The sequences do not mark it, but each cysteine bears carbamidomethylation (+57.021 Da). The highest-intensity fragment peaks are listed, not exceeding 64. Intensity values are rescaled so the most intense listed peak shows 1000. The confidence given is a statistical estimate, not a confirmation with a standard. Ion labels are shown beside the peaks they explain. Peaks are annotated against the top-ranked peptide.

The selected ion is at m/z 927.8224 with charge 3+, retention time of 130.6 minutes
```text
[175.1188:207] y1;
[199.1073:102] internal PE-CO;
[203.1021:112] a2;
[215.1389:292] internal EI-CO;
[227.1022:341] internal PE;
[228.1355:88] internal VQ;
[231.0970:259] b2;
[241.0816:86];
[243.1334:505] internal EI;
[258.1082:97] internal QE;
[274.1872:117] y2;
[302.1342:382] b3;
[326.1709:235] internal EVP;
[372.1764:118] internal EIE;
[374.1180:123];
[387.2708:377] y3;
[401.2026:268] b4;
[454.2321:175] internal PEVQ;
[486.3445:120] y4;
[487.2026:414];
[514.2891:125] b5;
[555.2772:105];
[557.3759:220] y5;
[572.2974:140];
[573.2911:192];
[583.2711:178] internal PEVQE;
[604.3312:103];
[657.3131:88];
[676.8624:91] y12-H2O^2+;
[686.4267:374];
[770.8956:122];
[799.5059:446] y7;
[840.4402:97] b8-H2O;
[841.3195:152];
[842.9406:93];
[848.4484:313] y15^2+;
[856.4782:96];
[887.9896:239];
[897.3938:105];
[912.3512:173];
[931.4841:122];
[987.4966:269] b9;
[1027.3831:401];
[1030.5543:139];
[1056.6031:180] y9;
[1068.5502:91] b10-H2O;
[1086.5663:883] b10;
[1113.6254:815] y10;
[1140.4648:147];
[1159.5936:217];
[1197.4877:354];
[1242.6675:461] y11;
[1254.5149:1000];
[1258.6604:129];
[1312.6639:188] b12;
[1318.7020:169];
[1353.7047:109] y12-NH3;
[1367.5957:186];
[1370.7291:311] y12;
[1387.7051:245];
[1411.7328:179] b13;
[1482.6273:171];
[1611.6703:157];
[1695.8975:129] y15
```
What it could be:
* TEAVISKEEVPEVQEGQEIEAVLVR (confidence 99%)
Modified residues: none | Formula: C120H201N31O44 | Calculated mass: 2780.4444 Da | Backbone bonds with an ion: 17 of 24 | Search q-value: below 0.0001 | From protein: Small ribosomal subunit protein bS1 (rpsA, O67462) | Precursor neutral mass: 2780.445 Da
Probably co-isolated: GNPTVEVEVELESGALGR/2 at m/z 928.47, with 931.48 y9, 1030.55 y10, 1159.59 y11, 1258.66 y12, 1387.71 y13

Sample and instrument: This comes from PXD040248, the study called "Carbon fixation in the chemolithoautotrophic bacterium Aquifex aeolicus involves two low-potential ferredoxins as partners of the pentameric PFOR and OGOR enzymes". Taxon: Aquifex aeolicus. The sample: strain: VF5; material: cells; medium: SME mineral medium with thiosulfate under H2/CO2; time: late exponential phase; extract: total protein extract (5% SDS), S-Trap digestion. Protein cleavage by trypsin. For these measurements the instrument was Q Exactive and fragmentation was done by HCD.